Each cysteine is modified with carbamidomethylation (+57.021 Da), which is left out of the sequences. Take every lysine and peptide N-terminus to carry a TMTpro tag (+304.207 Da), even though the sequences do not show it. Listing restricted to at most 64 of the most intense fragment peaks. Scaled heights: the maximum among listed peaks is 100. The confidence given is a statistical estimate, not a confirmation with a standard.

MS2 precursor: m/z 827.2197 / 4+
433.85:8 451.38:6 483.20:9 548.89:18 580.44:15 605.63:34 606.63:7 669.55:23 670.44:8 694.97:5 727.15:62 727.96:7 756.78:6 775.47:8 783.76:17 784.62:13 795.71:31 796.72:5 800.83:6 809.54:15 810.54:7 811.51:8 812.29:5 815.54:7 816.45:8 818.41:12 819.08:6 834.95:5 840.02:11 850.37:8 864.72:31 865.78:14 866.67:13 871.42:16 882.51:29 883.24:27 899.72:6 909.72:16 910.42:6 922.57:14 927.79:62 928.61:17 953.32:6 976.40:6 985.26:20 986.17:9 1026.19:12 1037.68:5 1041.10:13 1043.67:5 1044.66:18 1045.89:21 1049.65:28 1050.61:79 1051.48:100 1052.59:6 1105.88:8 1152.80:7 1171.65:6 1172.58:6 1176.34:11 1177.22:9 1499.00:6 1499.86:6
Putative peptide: KEVMLQN(deam)GETPKDLNDEK - highly likely, 90%
Calculated mass: 3304.8331 Da | Share of listed intensity explained: 35% | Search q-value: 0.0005 | Source protein: Chromodomain-helicase-DNA-binding protein 4 (CHD4, Q14839) | Position in protein: 1670-1687 | Measured neutral mass: 3304.850 Da | Residues the ladder does not order: K1-E2, V3-M4, G8-K12
Peak assignments: 433.85 -> b2^2+, 451.38 -> y1, 548.89 -> b4^2+, 580.44 -> y2, 605.63 -> b5^2+, 669.55 -> b6^2+, 727.15 -> b7^2+, 795.71 -> b13^3+, 809.54 -> y4, 810.54 -> y4 M+1, 871.42 -> b15^3+, 909.72 -> b16^3+, 922.57 -> y5, 927.79 -> y11^2+, 985.26 -> y12^2+, 1037.68 -> y6, 1105.88 -> y14^2+

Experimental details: This one is from Homo sapiens. Enzyme: trypsin. Acquisition details: instrument Orbitrap Fusion, fragmentation CID. Fragment masses are of low resolution, good to about 0.5 m/z.